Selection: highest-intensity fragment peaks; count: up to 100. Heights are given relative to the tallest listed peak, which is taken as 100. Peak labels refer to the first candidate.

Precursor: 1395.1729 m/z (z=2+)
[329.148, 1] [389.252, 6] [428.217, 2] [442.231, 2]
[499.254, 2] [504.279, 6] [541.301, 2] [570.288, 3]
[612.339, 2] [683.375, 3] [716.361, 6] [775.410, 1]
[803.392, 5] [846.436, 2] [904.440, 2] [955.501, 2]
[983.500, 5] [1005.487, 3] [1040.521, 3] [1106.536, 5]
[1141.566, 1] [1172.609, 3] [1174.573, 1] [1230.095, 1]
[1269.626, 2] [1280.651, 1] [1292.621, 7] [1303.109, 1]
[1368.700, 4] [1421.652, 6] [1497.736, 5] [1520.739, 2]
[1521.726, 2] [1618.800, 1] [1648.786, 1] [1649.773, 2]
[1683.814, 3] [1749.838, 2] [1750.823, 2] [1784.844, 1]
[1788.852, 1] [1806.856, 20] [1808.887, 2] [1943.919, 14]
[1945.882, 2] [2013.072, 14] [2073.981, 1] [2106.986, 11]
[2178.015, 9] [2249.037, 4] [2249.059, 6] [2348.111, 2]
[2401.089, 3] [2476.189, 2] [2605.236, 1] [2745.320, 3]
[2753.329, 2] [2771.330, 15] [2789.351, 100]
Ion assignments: y_3 +LTR at 389.252; y_4 +D at 504.279; y_6 +PD at 716.361; y_7 +S at 803.392; y_8 +T at 904.440; y_9 +T at 1005.487; y_10 +T at 1106.536; y_11 +W at 1292.621; y_12 +E at 1421.652; y_13 +V at 1520.739; y_14 +Q at 1648.786; y_15 +T at 1749.838; y_16 +G at 1806.856; y_17 +H at 1943.919; y_18 +Y at 2106.986; y_19 +A at 2178.015; y_20 +A at 2249.037; y_21 +V at 2348.111; y_21++ at 1174.573; y_22 +Q at 2476.189; y_23 +E at 2605.236; y_23++ at 1303.109; b_4 at 442.231; b_5 +V at 541.301; b_6 +A at 612.339; b_7 +A at 683.375; b_8 +Y at 846.436; b_9 +H at 983.500; b_10 +G at 1040.521; b_11 +T at 1141.566; b_12 +Q at 1269.626; b_13 +V at 1368.700; b_14 +E at 1497.736; b_15 +W at 1683.814; b_16 +T at 1784.844; b_19 +TTS at 2073.981; b_22 +PDD at 2401.089; y_16-H2O at 1788.852; y_22-NH3++ at 1230.095; a_9 at 955.501; parent at 2789.351; AEQ internal at 329.148; AEQV internal at 428.217
First choice: IAEQVAAYHGTQVEWTTTSPDDLTR, 0.99
Modifications: none
Elemental formula: C121H185N33O43
Calculated monoisotopic mass: 2788.3304 Da
Error: +0.3 ppm
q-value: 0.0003
From protein: D-glycero-alpha-D-manno-heptose 1-phosphate guanylyltransferase (hddC2, A0ABY3ZGF4)
Protein positions: 666-690
Order not fixed by the main ion series: I1-A2, P20-D21, L23-R25

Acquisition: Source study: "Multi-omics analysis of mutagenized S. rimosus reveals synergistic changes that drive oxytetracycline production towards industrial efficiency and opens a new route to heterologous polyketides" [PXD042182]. Sample from Streptomyces rimosus subsp. rimosus. The sample: material: cells. The digest was prepared with trypsin. The spectra were recorded on Q Exactive HF. Peaks come from MaxQuant's processed lists, in which most multiply charged fragments are given as 1+.